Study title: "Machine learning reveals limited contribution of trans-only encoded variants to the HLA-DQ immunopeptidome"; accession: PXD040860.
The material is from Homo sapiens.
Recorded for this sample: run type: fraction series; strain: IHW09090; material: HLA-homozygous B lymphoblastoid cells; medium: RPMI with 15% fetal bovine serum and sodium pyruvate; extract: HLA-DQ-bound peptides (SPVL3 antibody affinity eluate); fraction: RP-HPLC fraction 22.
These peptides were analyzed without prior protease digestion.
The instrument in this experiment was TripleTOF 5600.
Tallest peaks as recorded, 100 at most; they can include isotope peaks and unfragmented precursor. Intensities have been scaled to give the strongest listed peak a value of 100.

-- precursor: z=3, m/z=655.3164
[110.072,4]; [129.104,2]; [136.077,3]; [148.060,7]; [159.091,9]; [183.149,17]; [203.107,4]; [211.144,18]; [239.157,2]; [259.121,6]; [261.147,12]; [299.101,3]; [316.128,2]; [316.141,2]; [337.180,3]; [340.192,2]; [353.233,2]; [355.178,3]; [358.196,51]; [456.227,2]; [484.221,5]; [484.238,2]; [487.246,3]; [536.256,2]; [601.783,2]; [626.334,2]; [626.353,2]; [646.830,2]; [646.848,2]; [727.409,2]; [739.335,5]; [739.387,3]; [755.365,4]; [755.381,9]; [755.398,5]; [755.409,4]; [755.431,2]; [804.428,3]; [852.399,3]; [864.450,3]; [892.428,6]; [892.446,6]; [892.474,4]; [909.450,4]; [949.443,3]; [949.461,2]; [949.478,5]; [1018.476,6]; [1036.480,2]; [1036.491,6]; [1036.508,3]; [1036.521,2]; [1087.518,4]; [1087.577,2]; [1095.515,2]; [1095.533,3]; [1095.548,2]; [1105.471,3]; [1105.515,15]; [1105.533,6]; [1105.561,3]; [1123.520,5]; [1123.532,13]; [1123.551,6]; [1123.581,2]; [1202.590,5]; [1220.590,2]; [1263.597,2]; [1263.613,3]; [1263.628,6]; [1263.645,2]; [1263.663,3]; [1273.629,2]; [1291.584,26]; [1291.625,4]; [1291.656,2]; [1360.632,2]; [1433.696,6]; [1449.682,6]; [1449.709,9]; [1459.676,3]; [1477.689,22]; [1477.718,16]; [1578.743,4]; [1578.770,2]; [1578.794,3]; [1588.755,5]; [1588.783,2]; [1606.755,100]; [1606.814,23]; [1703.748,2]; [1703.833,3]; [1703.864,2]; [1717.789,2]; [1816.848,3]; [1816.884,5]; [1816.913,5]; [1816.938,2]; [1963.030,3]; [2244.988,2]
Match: VPRSWEHGSSPAWEPLE, near certain, 99%
Calculated monoisotopic mass: 1962.9224 Da; Share of listed intensity explained: 60%; Cleavages seen: 13 of 16; Organism: Homo sapiens; Observed mass: 1962.927 Da
Peak labels: 110.072 (imm(H)) | 148.060 (y1) | 159.091 (imm(W)) | 183.149 (internal PL-28) | 211.144 (internal PL) | 261.147 (y2) | 316.128 (internal WE) | 340.192 (y3-18) | 353.233 (b3) | 355.178 (internal PAW) | 358.196 (y3) | 484.221 (internal PAWE) | 487.246 (y4) | 601.783 (b11-18^2) | 626.334 (b5) | 755.381 (b6) | 852.399 (b15^2) | 864.450 (a7) | 892.446 (b7) | 949.461 (b8) | 1018.476 (b9-18) | 1036.491 (b9) | 1095.533 (a10) | 1105.515 (b10-18) | 1123.532 (b10) | 1202.590 (b11-18) | 1220.590 (b11) | 1263.628 (a12) | 1273.629 (b12-18) | 1291.625 (b12) | 1449.709 (a13) | 1459.676 (b13-18) | 1477.689 (b13) | 1578.743 (a14) | 1588.755 (b14-18) | 1606.755 (b14) | 1816.884 (b16)